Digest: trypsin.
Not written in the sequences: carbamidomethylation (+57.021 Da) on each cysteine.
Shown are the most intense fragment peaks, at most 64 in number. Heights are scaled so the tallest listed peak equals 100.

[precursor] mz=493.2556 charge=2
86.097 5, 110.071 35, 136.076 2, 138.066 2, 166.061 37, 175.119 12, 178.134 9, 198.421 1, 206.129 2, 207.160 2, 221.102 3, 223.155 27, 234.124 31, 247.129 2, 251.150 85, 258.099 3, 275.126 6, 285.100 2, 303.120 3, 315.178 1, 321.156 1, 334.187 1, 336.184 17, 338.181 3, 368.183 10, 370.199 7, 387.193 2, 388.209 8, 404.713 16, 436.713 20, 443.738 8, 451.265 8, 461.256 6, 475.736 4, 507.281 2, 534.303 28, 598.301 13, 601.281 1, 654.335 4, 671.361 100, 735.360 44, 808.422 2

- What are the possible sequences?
    LHHM[+15.9949]LYR	very strong, 99%

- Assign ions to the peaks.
  y1 at 175.119 | y2 at 338.181 | y3 at 451.265 | y4 at 598.301 | y5 at 735.360 | y5++ at 368.183 | y6++ at 436.713 | b2 at 251.150 | b3 at 388.209 | y2-NH3 at 321.156 | y4-CH4SO at 534.303 | y5-CH4SO at 671.361 | y5-CH4SO++ at 336.184 | y6-CH4SO at 808.422 | y6-CH4SO++ at 404.713 | b3-H2O at 370.199 | a2 at 223.155 | precursor-CH4SO++ at 461.256 | int. HH-CO at 247.129 | int. HH at 275.126 | int. HM[+15.9949] at 285.100 | imm L/I at 86.097 | imm H at 110.071 | imm Y at 136.076

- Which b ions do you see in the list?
  b2 and b3.

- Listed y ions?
  y1, y2, y3, y4, y5 and y6.

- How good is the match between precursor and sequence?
  Since the calculated m/z is 493.2555, the error works out to +0.3 ppm.